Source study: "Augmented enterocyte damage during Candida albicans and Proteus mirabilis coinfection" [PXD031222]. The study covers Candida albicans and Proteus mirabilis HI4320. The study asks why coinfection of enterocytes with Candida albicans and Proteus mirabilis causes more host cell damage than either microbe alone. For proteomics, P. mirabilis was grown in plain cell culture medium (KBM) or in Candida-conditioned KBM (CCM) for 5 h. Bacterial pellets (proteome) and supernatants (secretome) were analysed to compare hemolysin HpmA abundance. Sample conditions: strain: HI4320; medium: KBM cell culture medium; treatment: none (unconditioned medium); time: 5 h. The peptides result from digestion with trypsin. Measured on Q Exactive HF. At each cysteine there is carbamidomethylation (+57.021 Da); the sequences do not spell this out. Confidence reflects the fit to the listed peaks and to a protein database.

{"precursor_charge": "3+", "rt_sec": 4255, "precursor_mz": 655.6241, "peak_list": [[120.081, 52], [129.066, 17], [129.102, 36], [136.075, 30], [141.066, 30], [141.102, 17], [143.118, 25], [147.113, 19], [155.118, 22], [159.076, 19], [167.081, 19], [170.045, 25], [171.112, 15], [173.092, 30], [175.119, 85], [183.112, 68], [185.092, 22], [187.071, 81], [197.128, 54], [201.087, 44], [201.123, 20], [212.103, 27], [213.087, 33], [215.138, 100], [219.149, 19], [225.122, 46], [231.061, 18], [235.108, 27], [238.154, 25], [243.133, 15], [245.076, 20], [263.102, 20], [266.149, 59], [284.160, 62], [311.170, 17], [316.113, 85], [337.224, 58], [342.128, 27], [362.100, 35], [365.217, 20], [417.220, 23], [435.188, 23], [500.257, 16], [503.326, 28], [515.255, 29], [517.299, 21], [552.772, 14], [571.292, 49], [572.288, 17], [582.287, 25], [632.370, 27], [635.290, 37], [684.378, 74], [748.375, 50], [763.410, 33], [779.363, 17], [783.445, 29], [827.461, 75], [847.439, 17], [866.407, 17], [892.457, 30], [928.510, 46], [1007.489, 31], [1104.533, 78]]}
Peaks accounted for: y1 (175.119) | a2 (215.138) | b2-H2O (225.122) | b2 (243.133) | internal-PDE (342.128) | internal-MDD (362.100) | y4 (503.326) | y9^2+ (552.772) | y5 (632.370) | y6 (763.410) | y7 (892.457) | y8 (1007.489) | y9 (1104.533)
First choice: ELGEMDDAPDEMESLKR
Match confidence: confident
Modifications: none | Molecular formula: C79H129N21O33S2 | Explained intensity: 24% | Cleavages seen: 8 of 16 | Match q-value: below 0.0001 | Protein match: Lon protease (lon, B4EU55) | Species: Proteus mirabilis | Observed mass: 1963.850 Da